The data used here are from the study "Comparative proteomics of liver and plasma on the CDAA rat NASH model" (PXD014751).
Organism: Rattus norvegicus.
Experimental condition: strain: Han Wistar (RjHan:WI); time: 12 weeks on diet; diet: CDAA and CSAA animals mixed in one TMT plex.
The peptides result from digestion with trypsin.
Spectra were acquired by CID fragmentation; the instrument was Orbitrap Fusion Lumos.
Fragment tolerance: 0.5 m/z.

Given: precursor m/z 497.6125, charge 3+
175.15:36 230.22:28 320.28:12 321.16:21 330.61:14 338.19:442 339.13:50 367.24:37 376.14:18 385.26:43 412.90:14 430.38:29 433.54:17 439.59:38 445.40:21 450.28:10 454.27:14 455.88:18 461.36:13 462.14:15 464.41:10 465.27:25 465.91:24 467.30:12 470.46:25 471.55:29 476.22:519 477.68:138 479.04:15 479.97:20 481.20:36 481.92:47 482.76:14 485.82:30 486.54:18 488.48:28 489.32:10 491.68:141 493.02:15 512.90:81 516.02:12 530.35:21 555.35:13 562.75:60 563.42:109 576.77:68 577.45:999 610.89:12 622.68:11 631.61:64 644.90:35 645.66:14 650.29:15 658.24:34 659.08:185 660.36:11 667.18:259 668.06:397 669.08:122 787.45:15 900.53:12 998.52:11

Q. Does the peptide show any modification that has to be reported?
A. Yes. Present: a TMT 6/10/11-plex tag on the N-terminus and a TMT 6/10/11-plex tag on K4.

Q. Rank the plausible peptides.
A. [TMT6plex]-HYHK[TMT6plex]EYR, probability 99%

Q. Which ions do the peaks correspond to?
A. 577.45: b5²⁺; 338.19: y2; 667.18: b3; 659.08: b6²⁺; 491.68: precursor-H2O³⁺; 512.90: b4²⁺; 562.75: y6²⁺; 367.24: b1; 175.15: y1; 481.20: y5²⁺; 530.35: b2

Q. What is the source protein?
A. Large ribosomal subunit protein uL30 (Rpl7, P05426), residues 68 to 74 (other genes whose proteins hold it: 2).

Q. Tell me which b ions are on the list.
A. b1, b2, b3, b4, b5 and b6.

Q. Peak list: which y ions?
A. y1, y2, y5 and y6.